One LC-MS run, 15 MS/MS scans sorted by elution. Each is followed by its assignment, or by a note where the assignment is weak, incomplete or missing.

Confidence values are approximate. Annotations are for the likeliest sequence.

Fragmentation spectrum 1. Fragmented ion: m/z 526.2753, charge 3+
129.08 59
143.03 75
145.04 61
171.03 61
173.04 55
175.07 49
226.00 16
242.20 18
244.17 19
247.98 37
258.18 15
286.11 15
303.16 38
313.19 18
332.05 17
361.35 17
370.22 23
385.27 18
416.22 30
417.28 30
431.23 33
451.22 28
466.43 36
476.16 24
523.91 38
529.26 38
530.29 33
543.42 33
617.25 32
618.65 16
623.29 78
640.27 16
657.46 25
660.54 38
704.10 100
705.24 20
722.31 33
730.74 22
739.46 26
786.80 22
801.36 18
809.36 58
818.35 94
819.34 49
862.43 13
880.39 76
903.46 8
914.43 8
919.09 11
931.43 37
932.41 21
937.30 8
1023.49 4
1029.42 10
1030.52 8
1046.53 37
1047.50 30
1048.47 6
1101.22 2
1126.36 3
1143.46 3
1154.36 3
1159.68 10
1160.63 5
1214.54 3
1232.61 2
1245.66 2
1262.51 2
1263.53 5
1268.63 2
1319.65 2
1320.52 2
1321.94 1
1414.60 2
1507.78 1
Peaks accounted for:
| m/z | ion |
|---|---|
| 175.07 | y1 +R |
| 303.16 | y3 +GA |
| 431.23 | y4 +K |
| 530.29 | y5 +V |
| 617.25 | y6 +S |
| 818.35 | y8 +NS |
| 931.43 | y9 +I |
| 466.43 | y9++ |
| 1046.53 | y10 +D |
| 523.91 | y10++ |
| 1159.68 | y11 +L |
| 1262.51 | y12 +C |
| 1319.65 | y13 +G |
| 660.54 | y13++ |
| 704.10 | y14++ +S |
| 739.46 | y15++ +A |
| 171.03 | b2 +VA |
| 258.18 | b3 +S |
| 286.11 | y3-NH3 |
| 801.36 | y8-NH3 |
| 914.43 | y9-NH3 |
| 1029.42 | b11-H2O |
| 657.46 | b14-H2O++ |
| 143.03 | a2 |
| 819.34 | y8 13C |
| 932.41 | y9 13C |
| 1030.52 | b11-H2O 13C |
| 1047.50 | y10 13C |
| 1160.63 | y11 13C |
Proposed peptides:
- VASGCLDINSSVKGAR	99%
Precursor error: +0.1 ppm | Neutral mass: 1575.804 Da

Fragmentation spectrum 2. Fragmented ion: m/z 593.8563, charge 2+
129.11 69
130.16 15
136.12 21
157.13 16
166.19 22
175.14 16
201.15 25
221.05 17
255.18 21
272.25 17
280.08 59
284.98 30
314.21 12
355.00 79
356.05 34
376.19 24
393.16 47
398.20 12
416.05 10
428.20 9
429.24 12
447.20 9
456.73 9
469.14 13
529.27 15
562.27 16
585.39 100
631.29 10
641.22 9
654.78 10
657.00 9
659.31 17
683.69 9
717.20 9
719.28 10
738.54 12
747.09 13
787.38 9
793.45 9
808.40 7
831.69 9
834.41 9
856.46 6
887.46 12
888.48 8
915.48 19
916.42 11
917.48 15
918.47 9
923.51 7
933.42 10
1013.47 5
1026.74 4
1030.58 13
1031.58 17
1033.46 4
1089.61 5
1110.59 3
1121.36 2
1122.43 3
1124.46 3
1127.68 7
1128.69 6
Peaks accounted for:
| m/z | ion |
|---|---|
| 175.14 | y1 +R |
| 272.25 | y2 +P |
| 641.22 | y5 +IQQ |
| 917.48 | y7 +YI |
| 1030.58 | y8 +L |
| 659.31 | b5 |
| 787.38 | b6 +Q |
| 915.48 | b7 +Q |
| 157.13 | y1-H2O |
| 255.18 | y2-NH3 |
| 1013.47 | y8-NH3 |
| 529.27 | b4-NH3 |
| 129.11 | a1 |
| 136.12 | Imm-Y |
| 916.42 | b7 13C |
| 918.47 | y7 13C |
Proposed peptides:
- RLYIIQQPR	50%
- RLYLIQQPR	50%
Neutral mass: 1185.698 Da

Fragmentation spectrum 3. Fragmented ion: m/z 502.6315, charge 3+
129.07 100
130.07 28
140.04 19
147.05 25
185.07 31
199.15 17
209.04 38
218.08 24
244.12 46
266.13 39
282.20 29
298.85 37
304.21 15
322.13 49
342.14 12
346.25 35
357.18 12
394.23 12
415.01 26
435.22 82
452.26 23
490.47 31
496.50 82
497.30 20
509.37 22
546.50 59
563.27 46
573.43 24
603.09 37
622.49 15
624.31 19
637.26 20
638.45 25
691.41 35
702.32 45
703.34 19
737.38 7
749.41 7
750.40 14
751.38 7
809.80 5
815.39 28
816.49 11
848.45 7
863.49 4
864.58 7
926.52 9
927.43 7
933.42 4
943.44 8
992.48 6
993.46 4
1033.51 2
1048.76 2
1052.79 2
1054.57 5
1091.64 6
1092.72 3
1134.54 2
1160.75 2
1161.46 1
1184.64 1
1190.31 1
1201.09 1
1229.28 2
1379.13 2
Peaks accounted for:
| m/z | ion |
|---|---|
| 147.05 | y1 +K |
| 218.08 | y2 +A |
| 573.43 | y5 +NIK |
| 702.32 | y6 +E |
| 815.39 | y7 +L |
| 943.44 | y8 +Q |
| 1184.64 | y10 +LQ |
| 209.04 | b2 +HA |
| 322.13 | b3 +I |
| 435.22 | b4 +L |
| 563.27 | b5 +Q |
| 282.20 | b5++ |
| 691.41 | b6 +Q |
| 933.42 | b8 +LE |
| 129.07 | y1-H2O |
| 926.52 | y8-NH3 |
| 1054.57 | y9-NH3 |
| 304.21 | b3-H2O |
| 346.25 | y3 or b6++ |
| 394.23 | b7-NH3++ or b7-H2O++ |
| 496.50 | parent-H2O+++ |
| 703.34 | y6 13C |
| 816.49 | y7 13C |
| 927.43 | y8-NH3 13C |
Proposed peptides:
- HAILQQLENIKAK	99%
Precursor error: +0.1 ppm | Neutral mass: 1504.873 Da

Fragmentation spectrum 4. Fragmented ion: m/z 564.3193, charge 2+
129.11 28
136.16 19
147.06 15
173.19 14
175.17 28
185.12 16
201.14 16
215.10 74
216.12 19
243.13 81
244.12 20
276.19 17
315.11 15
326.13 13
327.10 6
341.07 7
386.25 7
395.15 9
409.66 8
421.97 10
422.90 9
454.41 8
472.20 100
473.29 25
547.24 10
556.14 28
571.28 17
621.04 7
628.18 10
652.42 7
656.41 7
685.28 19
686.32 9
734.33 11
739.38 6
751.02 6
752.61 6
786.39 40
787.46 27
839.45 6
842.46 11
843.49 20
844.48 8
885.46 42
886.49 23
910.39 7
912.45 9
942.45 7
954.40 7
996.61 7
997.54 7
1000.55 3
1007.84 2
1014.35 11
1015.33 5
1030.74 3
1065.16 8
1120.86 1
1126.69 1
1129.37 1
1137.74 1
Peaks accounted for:
| m/z | ion |
|---|---|
| 147.06 | y1 +K |
| 276.19 | y2 +E |
| 472.20 | y4 +PV |
| 571.28 | y5 +V |
| 685.28 | y6 +N |
| 786.39 | y7 +T |
| 885.46 | y8 +V |
| 1014.35 | y9 +E |
| 243.13 | b2 +LE |
| 656.41 | b6 |
| 129.11 | y1-H2O |
| 996.61 | y9-H2O |
| 215.10 | a2 |
| 473.29 | y4 13C |
| 686.32 | y6 13C |
| 787.46 | y7 13C |
| 886.49 | y8 13C |
| 1015.33 | y9 13C |
Proposed peptides:
- LEVTNVPVEK	99%
Precursor error: +0.6 ppm | Neutral mass: 1126.624 Da

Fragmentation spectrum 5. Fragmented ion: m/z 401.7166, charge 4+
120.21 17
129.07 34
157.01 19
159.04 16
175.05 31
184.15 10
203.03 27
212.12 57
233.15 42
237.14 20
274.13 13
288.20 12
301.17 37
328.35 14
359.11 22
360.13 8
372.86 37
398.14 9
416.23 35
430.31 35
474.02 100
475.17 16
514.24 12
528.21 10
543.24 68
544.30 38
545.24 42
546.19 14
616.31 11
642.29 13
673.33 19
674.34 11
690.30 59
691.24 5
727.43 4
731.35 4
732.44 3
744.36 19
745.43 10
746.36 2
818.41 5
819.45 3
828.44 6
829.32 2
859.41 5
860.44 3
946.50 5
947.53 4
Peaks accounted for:
| m/z | ion |
|---|---|
| 416.23 | y3 +RLK |
| 616.31 | y5 +LS |
| 744.36 | y6 +K |
| 859.41 | y7 +D |
| 430.31 | y7++ |
| 274.13 | b5++ |
| 673.33 | b12++ |
| 129.07 | y1-H2O |
| 398.14 | y3-H2O |
| 372.86 | y6++ or b7++ |
| 159.04 | Imm-W |
Proposed peptides:
- GSSWETPDKLSRLK	80%
- RLQEKGM(+15.99)EAQQLR selected as M+1	10%
Neutral mass: 1602.837 Da

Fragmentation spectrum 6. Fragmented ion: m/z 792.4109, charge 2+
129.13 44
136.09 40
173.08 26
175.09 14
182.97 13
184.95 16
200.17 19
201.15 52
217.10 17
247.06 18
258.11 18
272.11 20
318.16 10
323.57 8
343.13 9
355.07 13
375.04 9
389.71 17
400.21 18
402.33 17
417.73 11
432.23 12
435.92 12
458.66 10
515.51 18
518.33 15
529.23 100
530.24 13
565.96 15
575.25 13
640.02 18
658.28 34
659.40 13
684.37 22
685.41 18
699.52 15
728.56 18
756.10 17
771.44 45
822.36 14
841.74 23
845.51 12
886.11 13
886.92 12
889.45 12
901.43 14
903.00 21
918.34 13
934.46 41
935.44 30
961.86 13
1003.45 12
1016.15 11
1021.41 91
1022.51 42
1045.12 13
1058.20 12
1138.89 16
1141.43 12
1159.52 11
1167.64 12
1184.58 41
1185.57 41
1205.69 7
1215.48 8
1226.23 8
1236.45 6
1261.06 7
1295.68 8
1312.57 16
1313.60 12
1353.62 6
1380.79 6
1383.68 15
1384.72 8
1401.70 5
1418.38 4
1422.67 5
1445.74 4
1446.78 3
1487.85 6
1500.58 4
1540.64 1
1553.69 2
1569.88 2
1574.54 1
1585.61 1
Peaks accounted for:
| m/z | ion |
|---|---|
| 175.09 | y1 +R |
| 432.23 | y4 +GSI |
| 529.23 | y5 +P |
| 658.28 | y6 +E |
| 771.44 | y7 +L |
| 934.46 | y8 +Y |
| 1021.41 | y9 +S |
| 1184.58 | y10 +Y |
| 1312.57 | y11 +Q |
| 1383.68 | y12 +A |
| 201.15 | b2 +SL |
| 272.11 | b3 +A |
| 400.21 | b4 +Q |
| 1003.45 | y9-H2O |
| 1295.68 | y11-NH3 |
| 173.08 | a2 |
| 136.09 | Imm-Y |
| 530.24 | y5 13C |
| 659.40 | y6 13C |
| 935.44 | y8 13C |
| 1022.51 | y9 13C |
| 1313.60 | y11 13C |
| 1384.72 | y12 13C |
Proposed peptides:
- SLAQYSYLEPGSIR	99%
Precursor error: +5.1 ppm | Neutral mass: 1582.807 Da

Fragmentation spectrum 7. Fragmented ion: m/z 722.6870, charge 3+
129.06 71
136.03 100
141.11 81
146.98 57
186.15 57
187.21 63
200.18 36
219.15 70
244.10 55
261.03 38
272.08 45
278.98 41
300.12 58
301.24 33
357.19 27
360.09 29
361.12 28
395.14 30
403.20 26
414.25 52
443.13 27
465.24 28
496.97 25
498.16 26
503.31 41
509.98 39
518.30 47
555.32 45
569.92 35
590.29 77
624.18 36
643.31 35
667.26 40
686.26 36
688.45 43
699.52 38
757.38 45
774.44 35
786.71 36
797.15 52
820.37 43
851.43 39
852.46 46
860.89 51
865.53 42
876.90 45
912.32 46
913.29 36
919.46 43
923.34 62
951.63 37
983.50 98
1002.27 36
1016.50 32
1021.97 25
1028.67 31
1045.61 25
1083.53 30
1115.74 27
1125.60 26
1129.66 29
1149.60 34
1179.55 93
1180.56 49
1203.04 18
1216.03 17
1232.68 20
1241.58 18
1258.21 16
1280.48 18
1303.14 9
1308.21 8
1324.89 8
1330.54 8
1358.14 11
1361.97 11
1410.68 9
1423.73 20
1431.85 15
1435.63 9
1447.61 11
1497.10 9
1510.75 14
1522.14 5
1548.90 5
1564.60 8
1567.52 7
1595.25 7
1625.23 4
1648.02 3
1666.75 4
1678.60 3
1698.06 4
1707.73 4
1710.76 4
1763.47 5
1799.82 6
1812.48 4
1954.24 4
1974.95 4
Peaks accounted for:
| m/z | ion |
|---|---|
| 498.16 | y4 |
| 555.32 | y5 +G |
| 797.15 | y7 +IE |
| 912.32 | y8 +D |
| 983.50 | y9 +A |
| 1179.55 | y11 +PV |
| 590.29 | y11++ |
| 1423.73 | y13 +DE |
| 1510.75 | y14 +S |
| 820.37 | y15++ +E |
| 876.90 | y16++ +L |
| 300.12 | b2 +LW |
| 414.25 | b3 +N |
| 1974.95 | b18-NH3 |
| 272.08 | a2 |
| 1180.56 | y11 13C |
Proposed peptides:
- LWNLESDEPVADIEGHSVR	99%
Precursor error: +0.1 ppm | Neutral mass: 2165.039 Da

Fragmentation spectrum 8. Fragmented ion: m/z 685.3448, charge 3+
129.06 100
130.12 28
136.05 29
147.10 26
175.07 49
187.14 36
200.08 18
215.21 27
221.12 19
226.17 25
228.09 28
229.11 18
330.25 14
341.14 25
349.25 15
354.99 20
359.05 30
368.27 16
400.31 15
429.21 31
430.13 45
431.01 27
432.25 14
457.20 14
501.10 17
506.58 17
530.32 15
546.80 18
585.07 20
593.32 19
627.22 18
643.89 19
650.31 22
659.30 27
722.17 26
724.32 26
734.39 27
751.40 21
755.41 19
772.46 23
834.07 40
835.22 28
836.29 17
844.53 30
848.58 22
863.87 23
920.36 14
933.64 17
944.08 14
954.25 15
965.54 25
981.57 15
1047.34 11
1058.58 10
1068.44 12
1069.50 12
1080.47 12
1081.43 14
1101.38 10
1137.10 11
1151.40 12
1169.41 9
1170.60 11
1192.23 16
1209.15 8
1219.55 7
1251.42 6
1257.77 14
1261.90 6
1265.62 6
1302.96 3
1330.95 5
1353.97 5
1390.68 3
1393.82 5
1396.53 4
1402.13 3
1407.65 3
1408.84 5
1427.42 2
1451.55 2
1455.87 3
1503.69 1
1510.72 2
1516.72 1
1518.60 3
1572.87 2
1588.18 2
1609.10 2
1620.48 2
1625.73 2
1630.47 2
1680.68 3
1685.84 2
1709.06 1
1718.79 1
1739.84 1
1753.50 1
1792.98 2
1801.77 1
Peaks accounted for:
| m/z | ion |
|---|---|
| 147.10 | y1 +K |
| 848.58 | y17++ |
| 920.36 | y19++ +GS |
| 215.21 | b2 +VD |
| 359.05 | b4 +GS |
| 430.13 | b5 +A |
| 501.10 | b6 +A |
| 659.30 | b8 +SA |
| 1081.43 | b12 |
| 129.06 | y1-H2O |
| 341.14 | b4-H2O |
| 1219.55 | b14-H2O |
| 187.14 | a2 |
Proposed peptides:
- VDGSAASAGFAFGVTNPTEKK	90%
Precursor error: +0.5 ppm | Neutral mass: 2053.013 Da

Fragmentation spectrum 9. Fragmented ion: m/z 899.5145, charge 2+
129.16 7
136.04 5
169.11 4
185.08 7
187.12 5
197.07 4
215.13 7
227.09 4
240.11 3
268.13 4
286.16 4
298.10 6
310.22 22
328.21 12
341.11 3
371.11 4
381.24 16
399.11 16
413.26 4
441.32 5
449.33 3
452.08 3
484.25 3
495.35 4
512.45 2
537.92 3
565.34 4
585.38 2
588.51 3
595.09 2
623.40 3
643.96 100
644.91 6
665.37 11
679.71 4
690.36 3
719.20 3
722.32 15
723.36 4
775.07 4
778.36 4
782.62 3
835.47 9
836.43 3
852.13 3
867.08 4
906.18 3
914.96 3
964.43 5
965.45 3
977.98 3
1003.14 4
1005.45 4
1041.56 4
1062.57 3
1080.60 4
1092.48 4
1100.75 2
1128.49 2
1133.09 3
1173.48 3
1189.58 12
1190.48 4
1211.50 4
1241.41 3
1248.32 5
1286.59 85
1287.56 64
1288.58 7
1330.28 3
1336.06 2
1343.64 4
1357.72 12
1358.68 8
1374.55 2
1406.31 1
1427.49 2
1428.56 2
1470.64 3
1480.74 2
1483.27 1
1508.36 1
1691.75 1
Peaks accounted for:
| m/z | ion |
|---|---|
| 665.37 | y6 |
| 722.32 | y7 +G |
| 835.47 | y8 +L |
| 964.43 | y9 +E |
| 1092.48 | y10 +Q |
| 1189.58 | y11 +P |
| 1286.59 | y12 +P |
| 643.96 | y12++ |
| 1357.72 | y13 +A |
| 215.13 | b2 +LT |
| 328.21 | b3 +I |
| 441.32 | b4 +L |
| 512.45 | b5 +A |
| 286.16 | y2-NH3 |
| 197.07 | b2-H2O |
| 310.22 | b3-H2O |
| 495.35 | b5-NH3 |
| 187.12 | a2 |
| 413.26 | a4 |
| 484.25 | a5 |
| 723.36 | y7 13C |
| 836.43 | y8 13C |
| 965.45 | y9 13C |
| 1190.48 | y11 13C |
| 1287.56 | y12 13C |
| 1358.68 | y13 13C |
Proposed peptides:
- LTILAPPQELGPPPAQR	99%
Precursor error: -0.2 ppm | Neutral mass: 1797.014 Da

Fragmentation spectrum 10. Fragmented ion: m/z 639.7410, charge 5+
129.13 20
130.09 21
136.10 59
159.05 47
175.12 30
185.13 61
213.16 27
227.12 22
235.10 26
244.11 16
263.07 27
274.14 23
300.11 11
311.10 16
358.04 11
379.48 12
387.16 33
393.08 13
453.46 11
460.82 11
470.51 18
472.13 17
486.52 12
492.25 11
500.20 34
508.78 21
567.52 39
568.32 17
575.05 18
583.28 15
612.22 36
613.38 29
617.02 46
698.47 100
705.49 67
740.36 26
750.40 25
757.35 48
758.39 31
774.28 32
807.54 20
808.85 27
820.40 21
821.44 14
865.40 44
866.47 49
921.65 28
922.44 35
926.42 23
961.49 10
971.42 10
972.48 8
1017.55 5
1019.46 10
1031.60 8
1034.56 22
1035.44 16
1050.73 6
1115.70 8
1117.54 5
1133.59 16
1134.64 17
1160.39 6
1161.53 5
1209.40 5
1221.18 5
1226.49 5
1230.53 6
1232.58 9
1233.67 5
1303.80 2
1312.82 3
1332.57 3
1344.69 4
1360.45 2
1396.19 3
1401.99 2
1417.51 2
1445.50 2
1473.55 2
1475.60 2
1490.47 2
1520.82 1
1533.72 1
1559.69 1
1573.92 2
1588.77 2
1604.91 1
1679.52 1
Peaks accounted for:
| m/z | ion |
|---|---|
| 175.12 | y1 +R |
| 757.35 | y6 |
| 379.48 | y6++ |
| 460.82 | y7++ +Y |
| 1034.56 | y8 +N |
| 1133.59 | y9 +V |
| 567.52 | y9++ |
| 1232.58 | y10 +V |
| 617.02 | y10++ |
| 698.47 | y11++ +Y |
| 213.16 | b2 +LV |
| 1230.53 | b12 |
| 1473.55 | b14 +WG |
| 1332.57 | b24++ |
| 740.36 | y6-NH3 |
| 1017.55 | y8-NH3 |
| 1115.70 | y9-H2O |
| 185.13 | a2 |
| 1031.60 | b19++ or a10 |
| 136.10 | Imm-Y |
| 159.05 | Imm-W |
| 1035.44 | y8 13C |
| 1233.67 | y10 13C |
Proposed peptides:
- LVEGILHAPENGWGNLVYVVNYPKDNKR	90%
Precursor error: +0.4 ppm | Neutral mass: 3193.669 Da

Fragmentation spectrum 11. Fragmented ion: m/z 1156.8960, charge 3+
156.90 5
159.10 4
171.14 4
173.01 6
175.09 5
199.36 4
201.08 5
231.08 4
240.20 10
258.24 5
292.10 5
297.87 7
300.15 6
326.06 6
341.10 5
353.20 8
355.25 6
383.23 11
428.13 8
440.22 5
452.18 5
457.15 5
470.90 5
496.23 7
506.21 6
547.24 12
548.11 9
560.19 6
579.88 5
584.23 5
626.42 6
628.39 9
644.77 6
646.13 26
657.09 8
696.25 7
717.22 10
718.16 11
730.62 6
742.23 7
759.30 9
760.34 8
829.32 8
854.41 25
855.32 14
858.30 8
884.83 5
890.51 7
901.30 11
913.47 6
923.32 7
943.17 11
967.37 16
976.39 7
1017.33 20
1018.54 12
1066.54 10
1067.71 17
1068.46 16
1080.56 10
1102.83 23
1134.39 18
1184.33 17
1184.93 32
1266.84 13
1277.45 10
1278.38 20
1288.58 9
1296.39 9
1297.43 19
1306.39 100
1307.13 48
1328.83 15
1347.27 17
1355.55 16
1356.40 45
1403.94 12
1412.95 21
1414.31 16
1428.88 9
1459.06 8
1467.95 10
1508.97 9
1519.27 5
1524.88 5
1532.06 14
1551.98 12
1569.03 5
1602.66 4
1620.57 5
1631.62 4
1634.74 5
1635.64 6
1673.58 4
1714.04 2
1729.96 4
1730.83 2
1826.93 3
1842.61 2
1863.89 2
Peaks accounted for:
| m/z | ion |
|---|---|
| 175.09 | y1 +R |
| 717.22 | y5 |
| 854.41 | y6 +H |
| 967.37 | y7 +I |
| 1080.56 | y8 +L |
| 1266.84 | y10 +SV |
| 1017.33 | y17++ |
| 1067.71 | y18++ +T |
| 1184.93 | y20++ +YA |
| 1277.45 | y21++ +W |
| 1306.39 | y22++ +G |
| 1355.55 | y23++ +V |
| 1634.74 | y28++ |
| 201.08 | b2 +VT |
| 646.13 | b6 |
| 759.30 | b7 +I |
| 858.30 | b8 +V |
| 1729.96 | y14-NH3 |
| 628.39 | b6-H2O |
| 173.01 | a2 |
| 1403.94 | y11 or y24-NH3++ |
| 159.10 | Imm-W |
| 855.32 | y6 13C |
| 1730.83 | y14-NH3 13C |
Proposed peptides:
- VTSTEQIVGWYATGNDITEHSVLIHEYYSR	99%
Precursor error: +0.8 ppm | Neutral mass: 3467.666 Da

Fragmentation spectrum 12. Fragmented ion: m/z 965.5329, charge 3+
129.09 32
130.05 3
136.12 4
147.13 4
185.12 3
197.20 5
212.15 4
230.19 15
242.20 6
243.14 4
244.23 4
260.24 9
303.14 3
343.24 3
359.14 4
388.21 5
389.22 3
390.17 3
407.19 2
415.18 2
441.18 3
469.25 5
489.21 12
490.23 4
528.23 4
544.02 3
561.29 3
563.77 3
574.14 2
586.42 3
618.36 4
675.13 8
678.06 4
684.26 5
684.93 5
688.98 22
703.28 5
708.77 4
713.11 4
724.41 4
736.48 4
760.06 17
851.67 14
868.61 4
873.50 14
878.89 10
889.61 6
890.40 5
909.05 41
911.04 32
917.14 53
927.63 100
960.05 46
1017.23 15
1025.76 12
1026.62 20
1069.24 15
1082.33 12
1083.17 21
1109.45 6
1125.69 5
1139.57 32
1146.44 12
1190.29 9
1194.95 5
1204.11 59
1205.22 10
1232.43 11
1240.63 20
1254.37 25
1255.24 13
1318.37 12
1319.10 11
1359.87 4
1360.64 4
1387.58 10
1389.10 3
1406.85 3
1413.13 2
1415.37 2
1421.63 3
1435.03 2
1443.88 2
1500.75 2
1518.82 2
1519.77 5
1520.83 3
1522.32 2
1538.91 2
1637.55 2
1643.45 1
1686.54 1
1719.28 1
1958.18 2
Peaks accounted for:
| m/z | ion |
|---|---|
| 147.13 | y1 +K |
| 260.24 | y2 +L |
| 388.21 | y3 +K |
| 489.21 | y4 +T |
| 618.36 | y5 +E |
| 1421.63 | y12 |
| 1518.82 | y13 +P |
| 1958.18 | y18 |
| 889.61 | y24+++ |
| 927.63 | y25+++ +L |
| 724.41 | b6 |
| 469.25 | b8++ +GR |
| 688.98 | b13++ |
| 851.67 | b16++ +PPM |
| 909.05 | b17++ +D |
| 1025.76 | b19++ +FS |
| 1082.33 | b20++ +I |
| 1139.57 | b21++ +L |
| 1204.11 | b22++ +E |
| 1254.37 | b23++ +T |
| 1318.37 | b24++ +K |
| 917.14 | b25+++ +L |
| 129.09 | y1-H2O |
| 1017.23 | b19-H2O++ |
| 911.04 | b25-H2O+++ |
| 760.06 | y13++ or b21+++ |
| 490.23 | y4 13C |
Proposed peptides:
- DLPRIEGRPGATLPPMDFSILETKLK	99%
Precursor error: +1.1 ppm | Neutral mass: 2893.577 Da

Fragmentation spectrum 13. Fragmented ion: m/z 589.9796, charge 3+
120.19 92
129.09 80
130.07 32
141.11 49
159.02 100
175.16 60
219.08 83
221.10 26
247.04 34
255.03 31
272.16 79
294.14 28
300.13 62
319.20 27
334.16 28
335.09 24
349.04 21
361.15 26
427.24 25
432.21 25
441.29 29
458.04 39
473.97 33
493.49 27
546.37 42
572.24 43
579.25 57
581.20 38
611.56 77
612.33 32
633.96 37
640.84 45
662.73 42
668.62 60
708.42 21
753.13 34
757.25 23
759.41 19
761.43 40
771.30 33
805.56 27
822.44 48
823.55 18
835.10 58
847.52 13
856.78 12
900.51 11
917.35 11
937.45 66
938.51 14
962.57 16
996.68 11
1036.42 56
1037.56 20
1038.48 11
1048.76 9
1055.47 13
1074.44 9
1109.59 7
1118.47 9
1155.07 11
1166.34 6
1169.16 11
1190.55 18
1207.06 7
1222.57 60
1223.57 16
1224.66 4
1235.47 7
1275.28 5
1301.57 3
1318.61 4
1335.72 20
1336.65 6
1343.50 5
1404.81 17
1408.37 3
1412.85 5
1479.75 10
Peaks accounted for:
| m/z | ion |
|---|---|
| 175.16 | y1 +R |
| 319.20 | y3 +GS |
| 432.21 | y4 +I |
| 579.25 | y5 +F |
| 822.44 | y7 +KD |
| 937.45 | y8 +D |
| 1036.42 | y9 +V |
| 1222.57 | y10 +W |
| 611.56 | y10++ |
| 1335.72 | y11 +I |
| 761.43 | y12++ +W |
| 835.10 | y13++ +F |
| 247.04 | b2 +VF |
| 546.37 | b4 +WI |
| 473.97 | b7++ +WVD |
| 1074.44 | b8 +K |
| 219.08 | a2 |
| 668.62 | y11++ or b10++ |
| 120.19 | Imm-F |
| 159.02 | Imm-W |
| 823.55 | y7 13C |
| 938.51 | y8 13C |
| 1037.56 | y9 13C |
| 1223.57 | y10 13C |
Proposed peptides:
- VFWIWVDKDFIGSR	99%
Precursor error: +1.4 ppm | Neutral mass: 1766.917 Da

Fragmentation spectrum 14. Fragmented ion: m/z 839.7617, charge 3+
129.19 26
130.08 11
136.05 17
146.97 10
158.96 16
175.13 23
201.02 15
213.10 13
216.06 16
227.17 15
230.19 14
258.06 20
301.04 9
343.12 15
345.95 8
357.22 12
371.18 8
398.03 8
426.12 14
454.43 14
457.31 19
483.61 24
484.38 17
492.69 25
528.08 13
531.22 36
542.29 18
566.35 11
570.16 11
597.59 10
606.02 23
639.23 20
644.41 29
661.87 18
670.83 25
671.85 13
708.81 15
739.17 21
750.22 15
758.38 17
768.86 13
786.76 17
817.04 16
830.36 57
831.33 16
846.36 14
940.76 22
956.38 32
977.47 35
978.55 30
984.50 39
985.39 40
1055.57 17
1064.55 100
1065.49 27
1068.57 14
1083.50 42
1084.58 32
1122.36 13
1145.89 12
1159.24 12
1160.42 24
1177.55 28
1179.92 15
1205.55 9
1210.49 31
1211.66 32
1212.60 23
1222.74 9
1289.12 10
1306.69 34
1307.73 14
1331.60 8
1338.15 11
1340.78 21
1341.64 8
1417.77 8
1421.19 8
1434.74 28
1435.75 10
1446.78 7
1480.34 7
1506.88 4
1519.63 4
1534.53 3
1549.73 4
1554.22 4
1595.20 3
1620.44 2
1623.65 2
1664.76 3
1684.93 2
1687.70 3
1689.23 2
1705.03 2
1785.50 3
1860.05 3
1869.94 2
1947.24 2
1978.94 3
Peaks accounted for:
| m/z | ion |
|---|---|
| 175.13 | y1 +R |
| 531.22 | y4 +NLE |
| 644.41 | y5 +L |
| 830.36 | y6 +W |
| 977.47 | y7 +F |
| 1064.55 | y8 +S |
| 1177.55 | y9 +I |
| 1306.69 | y10 +E |
| 1434.74 | y11 +Q |
| 457.31 | b9++ |
| 984.50 | b10 +A |
| 492.69 | b10++ |
| 1083.50 | b11 +V |
| 542.29 | b11++ |
| 1211.66 | b12 +Q |
| 1340.78 | b13 +E |
| 670.83 | b13++ |
| 1687.70 | b16 +ISF |
| 1417.77 | y11-NH3 |
| 661.87 | b13-H2O++ |
| 357.22 | a3 |
| 985.39 | b18-H2O++ or b18-NH3++ |
| 158.96 | Imm-W |
| 831.33 | y6 13C |
| 1065.49 | y8 13C |
| 1084.58 | b11 13C |
| 1212.60 | b12 13C |
| 1307.73 | y10 13C |
| 1341.64 | b13 13C |
Proposed peptides:
- LDRDPASGTAVQEISFWLNLER	99%
Precursor error: -1.1 ppm | Neutral mass: 2516.263 Da

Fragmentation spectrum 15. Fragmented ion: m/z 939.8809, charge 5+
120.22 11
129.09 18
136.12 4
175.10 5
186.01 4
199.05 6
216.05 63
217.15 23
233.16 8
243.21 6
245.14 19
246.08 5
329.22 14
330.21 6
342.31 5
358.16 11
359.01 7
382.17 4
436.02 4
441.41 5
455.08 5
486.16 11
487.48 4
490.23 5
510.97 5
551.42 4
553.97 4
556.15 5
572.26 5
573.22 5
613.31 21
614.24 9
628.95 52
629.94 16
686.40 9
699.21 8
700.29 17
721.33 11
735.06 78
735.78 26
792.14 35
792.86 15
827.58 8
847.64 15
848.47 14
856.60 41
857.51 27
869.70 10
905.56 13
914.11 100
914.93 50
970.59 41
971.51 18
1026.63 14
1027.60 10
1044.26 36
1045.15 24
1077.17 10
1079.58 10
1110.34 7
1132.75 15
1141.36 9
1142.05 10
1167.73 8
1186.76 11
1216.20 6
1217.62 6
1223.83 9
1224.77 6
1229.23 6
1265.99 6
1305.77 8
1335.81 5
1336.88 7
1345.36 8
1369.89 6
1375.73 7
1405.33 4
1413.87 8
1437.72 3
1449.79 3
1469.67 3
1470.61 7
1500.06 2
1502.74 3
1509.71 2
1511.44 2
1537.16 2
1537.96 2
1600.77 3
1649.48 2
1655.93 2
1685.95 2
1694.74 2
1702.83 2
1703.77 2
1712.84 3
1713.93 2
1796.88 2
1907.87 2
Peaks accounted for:
| m/z | ion |
|---|---|
| 175.10 | y1 +R |
| 613.31 | y5 |
| 572.26 | y9++ |
| 628.95 | y10++ +L |
| 735.06 | y12++ +PD |
| 792.14 | y13++ +N |
| 856.60 | y14++ +E |
| 914.11 | y15++ +D |
| 970.59 | y16++ +I |
| 1044.26 | y17++ +F |
| 1216.20 | y20++ +DTQ |
| 1223.83 | y31+++ |
| 216.05 | b2 +TN |
| 329.22 | b3 +I |
| 573.22 | b5 +PF |
| 686.40 | b6 +L |
| 1335.81 | y23-H2O++ |
| 1142.05 | y29-H2O+++ |
| 199.05 | b2-NH3 |
| 120.22 | Imm-F |
| 614.24 | y5 13C |
Proposed peptides:
- TNIPFLQNVLNNNQFLHGTVDTQFIDENPDLFNLRPVQNR	99%
Precursor error: +1.1 ppm | Neutral mass: 4694.368 Da

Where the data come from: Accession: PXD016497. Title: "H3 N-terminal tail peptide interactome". Sample species: Xenopus laevis. Sample details: material: egg extract; extract: biotinylated H3.3 N-terminal tail peptide pull-down, streptavidin beads. Enzyme: trypsin. Setup: Orbitrap Fusion, HCD. Fragment tolerance: 0.5 m/z.